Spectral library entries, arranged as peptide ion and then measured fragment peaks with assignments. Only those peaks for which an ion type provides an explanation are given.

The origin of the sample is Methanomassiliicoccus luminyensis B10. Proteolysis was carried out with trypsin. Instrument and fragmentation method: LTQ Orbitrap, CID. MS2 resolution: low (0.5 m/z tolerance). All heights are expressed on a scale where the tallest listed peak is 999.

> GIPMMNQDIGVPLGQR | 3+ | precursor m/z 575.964
285.66   502 y5++
360.19   138 y3+
473.40   120 y4+
500.95   51 b9++
530.20   55 b5+
552.38   112 y5-H2O+
570.42   999 y5+
571.55   36 y5+ isotope
598.86   41 y11++
627.53   80 b12++
683.78   85 b13++
726.49   74 y7+
778.21   224 y14++
887.52   105 b8+
1000.48   103 b9+
1057.48   207 b10+
1058.45   74 b10+ isotope
Estimated probability: 0.99

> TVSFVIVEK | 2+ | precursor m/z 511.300
173.13   146 a2+
201.09   168 b2+
288.21   18 b3+
375.21   22 y3+
417.24   12 b4-H2O+
488.42   38 y4+
502.38   414 p-H2O++
534.31   12 b5+
587.49   33 y5+
647.33   12 b6+
734.59   47 y6+
803.49   11 y7-H2O+
821.46   999 y7+
822.34   52 y7+ isotope
Estimated probability: 0.99